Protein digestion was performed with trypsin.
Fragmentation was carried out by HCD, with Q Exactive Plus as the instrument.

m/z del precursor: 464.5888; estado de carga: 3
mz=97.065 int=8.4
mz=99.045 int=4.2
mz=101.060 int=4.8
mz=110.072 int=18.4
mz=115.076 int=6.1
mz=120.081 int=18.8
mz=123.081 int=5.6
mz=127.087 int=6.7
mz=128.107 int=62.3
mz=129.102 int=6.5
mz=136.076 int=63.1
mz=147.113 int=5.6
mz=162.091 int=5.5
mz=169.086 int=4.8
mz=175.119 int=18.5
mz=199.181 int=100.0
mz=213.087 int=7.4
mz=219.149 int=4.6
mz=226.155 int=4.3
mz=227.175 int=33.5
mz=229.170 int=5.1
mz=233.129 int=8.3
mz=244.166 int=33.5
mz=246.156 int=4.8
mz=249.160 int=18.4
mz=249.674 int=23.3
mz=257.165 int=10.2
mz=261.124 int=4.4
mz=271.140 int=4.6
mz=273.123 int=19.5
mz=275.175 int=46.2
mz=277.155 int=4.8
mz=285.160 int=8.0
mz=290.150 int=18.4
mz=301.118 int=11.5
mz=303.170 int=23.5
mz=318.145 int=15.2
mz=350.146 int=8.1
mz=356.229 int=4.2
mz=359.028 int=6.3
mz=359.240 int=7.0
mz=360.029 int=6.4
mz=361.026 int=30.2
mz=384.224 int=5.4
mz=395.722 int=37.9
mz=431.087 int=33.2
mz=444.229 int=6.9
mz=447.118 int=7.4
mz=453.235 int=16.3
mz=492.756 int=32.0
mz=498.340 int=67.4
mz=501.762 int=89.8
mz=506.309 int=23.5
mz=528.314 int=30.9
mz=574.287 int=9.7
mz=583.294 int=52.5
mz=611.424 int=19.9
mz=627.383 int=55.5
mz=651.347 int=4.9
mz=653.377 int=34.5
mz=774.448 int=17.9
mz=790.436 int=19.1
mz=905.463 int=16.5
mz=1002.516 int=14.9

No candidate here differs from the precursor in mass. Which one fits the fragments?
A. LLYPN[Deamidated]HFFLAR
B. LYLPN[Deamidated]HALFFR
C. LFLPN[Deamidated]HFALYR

A, which is LLYPN[Deamidated]HFFLAR.

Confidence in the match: 99%
Marked peaks: 110.072 immonium H, 120.081 immonium F, 136.076 immonium Y, 175.119 y1, 199.181 a2, 213.087 internal PN[Deamidated], 227.175 b2, 233.129 internal YP-28, 246.156 y2, 249.160 internal LY-28, 261.124 internal YP, 277.155 internal LY, 350.146 internal PN[Deamidated]H, 359.240 y3, 395.722 y6^2, 453.235 y7^2, 501.762 y8^2, 506.309 y4, 583.294 y9^2, 653.377 y5, 790.436 y6, 905.463 y7, 1002.516 y8